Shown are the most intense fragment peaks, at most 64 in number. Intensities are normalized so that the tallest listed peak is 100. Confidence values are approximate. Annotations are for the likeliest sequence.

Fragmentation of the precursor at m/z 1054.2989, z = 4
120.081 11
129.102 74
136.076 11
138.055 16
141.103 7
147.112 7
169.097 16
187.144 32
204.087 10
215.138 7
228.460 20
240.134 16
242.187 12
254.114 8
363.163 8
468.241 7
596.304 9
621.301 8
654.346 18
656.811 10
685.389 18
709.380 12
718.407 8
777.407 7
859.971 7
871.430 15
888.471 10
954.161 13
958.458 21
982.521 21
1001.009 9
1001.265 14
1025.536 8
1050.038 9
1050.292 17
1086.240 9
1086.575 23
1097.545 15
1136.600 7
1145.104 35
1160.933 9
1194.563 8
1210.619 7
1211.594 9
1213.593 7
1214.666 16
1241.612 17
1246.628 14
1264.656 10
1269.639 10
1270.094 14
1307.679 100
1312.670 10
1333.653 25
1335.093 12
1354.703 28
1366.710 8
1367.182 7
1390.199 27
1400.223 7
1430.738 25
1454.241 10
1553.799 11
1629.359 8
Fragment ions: {"147.11": "y1 +K", "468.24": "y4 +FSS", "596.30": "y5 +Q", "709.38": "y6 +L", "982.52": "y9 +SSV", "1097.55": "y10 +D", "1210.62": "y11 +L", "1307.68": "y12 +P", "654.35": "y12^2", "1430.74": "y27^2", "954.16": "y27^3", "1086.24": "y31^3", "1160.93": "y33^3 +HS", "215.14": "b2 +TI", "871.43": "b8", "958.46": "b9 +S", "1241.61": "b12 +PSV", "621.30": "b12^2", "1354.70": "b13 +L", "1269.64": "b25^2", "1333.65": "b26^2 +Q", "1390.20": "b27^2 +L", "1454.24": "b28^2 +K", "129.10": "y1-H2O", "187.14": "a2", "1050.04": "prec-NH3^4", "242.19": "int(LK)", "363.16": "int(QFS)", "120.08": "imm. F", "136.08": "imm. Y", "1050.29": "prec-NH3^4 13C", "1086.58": "y31^3 13C"}
What it could be:
- TIGYEGIHSPSVLPSGGEESRSPSLQLKPLDSSVLQFSSK [90%]
Elemental formula: C185H297N49O63
Calculated monoisotopic mass: 4213.1543 Da
Intensity explained: 63%
Bond coverage: 17 of 39
From protein: MORC family CW-type zinc finger protein 4 (MORC4, Q8TE76)
Position in protein: 524-563
Order not fixed by the main ion series: T1-I2, G3-I7, P10-V12, P14-L25, S32-V34, F37-S39

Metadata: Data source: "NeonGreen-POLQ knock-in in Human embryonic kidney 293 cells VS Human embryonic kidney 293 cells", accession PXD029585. The sample was obtained from Homo sapiens. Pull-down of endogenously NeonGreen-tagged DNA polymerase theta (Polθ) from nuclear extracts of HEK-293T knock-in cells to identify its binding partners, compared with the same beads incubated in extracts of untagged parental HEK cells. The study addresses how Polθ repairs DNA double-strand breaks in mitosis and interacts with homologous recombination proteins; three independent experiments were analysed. Experimental condition: strain: HEK-293T; material: nuclear extract; extract: mNeonGreen-Trap immunoprecipitation. Enzyme: trypsin. For these measurements the instrument was Orbitrap Exploris 480 and fragmentation was done by HCD.